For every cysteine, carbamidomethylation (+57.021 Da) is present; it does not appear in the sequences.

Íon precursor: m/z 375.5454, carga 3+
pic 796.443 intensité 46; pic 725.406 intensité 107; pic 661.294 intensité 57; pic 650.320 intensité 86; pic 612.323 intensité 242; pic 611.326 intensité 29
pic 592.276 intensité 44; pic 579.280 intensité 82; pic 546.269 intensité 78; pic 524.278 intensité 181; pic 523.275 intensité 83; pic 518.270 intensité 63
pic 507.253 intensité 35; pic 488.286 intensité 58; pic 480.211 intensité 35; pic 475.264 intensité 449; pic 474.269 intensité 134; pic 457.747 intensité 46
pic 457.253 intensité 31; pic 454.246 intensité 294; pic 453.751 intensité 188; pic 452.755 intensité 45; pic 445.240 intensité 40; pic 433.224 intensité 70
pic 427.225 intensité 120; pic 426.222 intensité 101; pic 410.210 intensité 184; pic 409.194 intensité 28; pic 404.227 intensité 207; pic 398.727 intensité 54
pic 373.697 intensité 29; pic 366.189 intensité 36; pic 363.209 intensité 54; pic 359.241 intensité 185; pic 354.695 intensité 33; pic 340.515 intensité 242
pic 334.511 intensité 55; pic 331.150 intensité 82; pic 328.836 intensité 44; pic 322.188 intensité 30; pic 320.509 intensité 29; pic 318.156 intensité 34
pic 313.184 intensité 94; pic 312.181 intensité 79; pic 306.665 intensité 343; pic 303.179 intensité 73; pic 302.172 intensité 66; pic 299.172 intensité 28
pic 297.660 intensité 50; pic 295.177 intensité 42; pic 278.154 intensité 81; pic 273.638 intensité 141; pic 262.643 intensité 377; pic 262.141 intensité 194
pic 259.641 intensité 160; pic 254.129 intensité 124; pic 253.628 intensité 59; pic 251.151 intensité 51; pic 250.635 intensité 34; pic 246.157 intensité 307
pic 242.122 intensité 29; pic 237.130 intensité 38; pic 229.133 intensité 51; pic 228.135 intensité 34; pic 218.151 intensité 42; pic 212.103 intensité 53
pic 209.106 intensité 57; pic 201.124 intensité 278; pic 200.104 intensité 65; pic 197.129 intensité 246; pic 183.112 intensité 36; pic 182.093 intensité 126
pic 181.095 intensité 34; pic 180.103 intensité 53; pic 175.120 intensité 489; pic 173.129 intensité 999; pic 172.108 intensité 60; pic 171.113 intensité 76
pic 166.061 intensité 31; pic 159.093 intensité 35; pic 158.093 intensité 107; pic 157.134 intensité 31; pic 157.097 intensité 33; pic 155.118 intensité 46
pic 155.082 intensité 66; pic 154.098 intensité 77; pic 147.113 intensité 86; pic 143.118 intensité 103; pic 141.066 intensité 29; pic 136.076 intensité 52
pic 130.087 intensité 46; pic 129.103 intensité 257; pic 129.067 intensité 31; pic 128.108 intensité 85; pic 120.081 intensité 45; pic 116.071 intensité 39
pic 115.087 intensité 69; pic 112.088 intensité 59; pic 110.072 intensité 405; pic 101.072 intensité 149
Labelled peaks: 175.12 [y1]; 246.16 [y2]; 303.18 [y3]; 404.23 [y4]; 475.26 [y5]; 612.32 [y6]; 306.67 [y6^2]; 725.41 [y7]; 363.21 [y7^2]; 796.44 [y8]; 398.73 [y8^2]; 201.12 [b2]; 158.09 [y1-NH3]; 229.13 [y2-NH3]; 457.25 [y5-H2O]; 297.66 [y6-H2O^2]; 354.70 [y7-NH3^2]; 453.75 [y9-H2O^2]; 454.25 [y9-NH3^2]; 183.11 [b2-H2O]; 173.13 [a2]; 129.07 [GA internal]; 172.11 [QA-CO internal]; 200.10 [QA internal]; 228.14 [VQ internal]; 251.15 [LH internal]; 299.17 [VQA internal]; 322.19 [ALH internal]; 101.07 [immonium Q]; 110.07 [immonium H]; 112.09 [immonium R-NH3]
Proposed peptide: TVQALHATGAR
Conf.: 99%
Modifications: none | Precursor error: +4.1 ppm | Matched intensity: 49% | Bond coverage: 9 of 10 | Protein match: L-xylulose reductase (DCXR, Q7Z4W1) | Position in protein: 23-33 | Taxon: Homo sapiens | Neutral mass: 1123.614 Da

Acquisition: Origin (species): Homo sapiens. Conditions of this sample: method: Q Exactive, LC-MS/MS. Peptide fragmentation: HCD.